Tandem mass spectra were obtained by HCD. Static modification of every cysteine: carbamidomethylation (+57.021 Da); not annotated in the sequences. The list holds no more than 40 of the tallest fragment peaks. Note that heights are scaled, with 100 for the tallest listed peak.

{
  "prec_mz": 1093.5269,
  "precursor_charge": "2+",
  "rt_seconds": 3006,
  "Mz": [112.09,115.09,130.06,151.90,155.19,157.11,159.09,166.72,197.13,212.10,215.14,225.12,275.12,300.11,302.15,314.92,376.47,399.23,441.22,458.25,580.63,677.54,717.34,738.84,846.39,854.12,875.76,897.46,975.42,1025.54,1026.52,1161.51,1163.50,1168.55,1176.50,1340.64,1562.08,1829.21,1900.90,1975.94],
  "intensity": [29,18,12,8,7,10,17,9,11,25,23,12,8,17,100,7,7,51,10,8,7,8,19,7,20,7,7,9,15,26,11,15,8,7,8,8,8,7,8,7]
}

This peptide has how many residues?
The peptide is 17 residues long.

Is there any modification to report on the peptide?
None.

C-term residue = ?
That is tryptophan (W).

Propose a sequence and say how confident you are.
EIRPNSTVQWEEVCRPW
Confidence: 0.99

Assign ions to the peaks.
302.15 y2
399.23 b3
112.09 Imm-R-NH3
1025.54 b9
212.10 int. PN
215.14 a2
846.39 y6
717.34 y5
159.09 Imm-W
1161.51 y8
975.42 y7
225.12 b2-H2O
441.22 y3-NH3
897.46 b8
458.25 y3
1340.64 b11

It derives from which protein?
Coagulation factor XIII A chain (F13A1, P00488), residues 683 to 699.